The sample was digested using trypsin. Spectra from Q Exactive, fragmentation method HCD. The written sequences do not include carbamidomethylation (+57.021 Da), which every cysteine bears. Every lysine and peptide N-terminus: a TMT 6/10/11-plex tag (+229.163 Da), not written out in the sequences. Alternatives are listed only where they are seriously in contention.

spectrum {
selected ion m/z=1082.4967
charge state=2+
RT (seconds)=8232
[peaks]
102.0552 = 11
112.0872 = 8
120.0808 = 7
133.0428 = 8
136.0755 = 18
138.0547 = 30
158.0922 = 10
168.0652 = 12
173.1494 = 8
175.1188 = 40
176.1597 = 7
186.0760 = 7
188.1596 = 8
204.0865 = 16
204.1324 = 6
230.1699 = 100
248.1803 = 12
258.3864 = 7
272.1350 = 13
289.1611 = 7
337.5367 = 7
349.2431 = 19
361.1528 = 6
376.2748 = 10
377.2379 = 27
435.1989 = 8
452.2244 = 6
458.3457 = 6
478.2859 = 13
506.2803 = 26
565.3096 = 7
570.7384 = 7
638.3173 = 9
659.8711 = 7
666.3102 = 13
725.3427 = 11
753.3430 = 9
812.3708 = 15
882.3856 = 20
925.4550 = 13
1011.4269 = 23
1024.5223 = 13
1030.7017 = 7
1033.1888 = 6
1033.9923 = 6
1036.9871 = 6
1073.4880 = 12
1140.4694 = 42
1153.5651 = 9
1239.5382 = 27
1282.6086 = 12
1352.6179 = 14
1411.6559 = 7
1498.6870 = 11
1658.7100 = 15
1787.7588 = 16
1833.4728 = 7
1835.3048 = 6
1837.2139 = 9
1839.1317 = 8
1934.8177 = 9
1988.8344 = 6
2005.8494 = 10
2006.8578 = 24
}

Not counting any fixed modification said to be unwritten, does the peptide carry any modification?
Nope.

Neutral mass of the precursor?
Neutral mass = 2 × (m/z − 1.00728) = 2162.979 Da.

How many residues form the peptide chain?
The peptide is 15 residues long.

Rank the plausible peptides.
FECSEEEVLSCLYNR
Conf.: secure
Next best: none

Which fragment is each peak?
immonium E = 102.06; immonium R-NH3 = 112.09; immonium F = 120.08; immonium C(cam) = 133.04; immonium Y = 136.08; y(1)-NH3 = 158.09; y(1) = 175.12; whole tag = 230.17; y(2)-NH3 = 272.14; y(2) = 289.16; a(1) = 349.24; internal LSC = 361.15; b(1) = 377.24; y(3)-NH3 = 435.20; y(3) = 452.22; a(2) = 478.29; b(2) = 506.28; y(4) = 565.31; a(3) = 638.32; b(3) = 666.31; y(5) = 725.34; b(4) = 753.34; y(6) = 812.37; b(5) = 882.39; y(7) = 925.46; b(6) = 1011.43; y(8) = 1024.52; precursor-H2O++ = 1073.49; b(7) = 1140.47; y(9) = 1153.57; b(8) = 1239.54; y(10) = 1282.61; b(9) = 1352.62; y(11) = 1411.66; y(12) = 1498.69; y(13) = 1658.71; y(14) = 1787.76

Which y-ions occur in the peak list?
y1, y2, y3, y4, y5, y6, y7, y8, y9, y10, y11, y12, y13 and y14.

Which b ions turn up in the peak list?
b1, b2, b3, b4, b5, b6, b7, b8 and b9.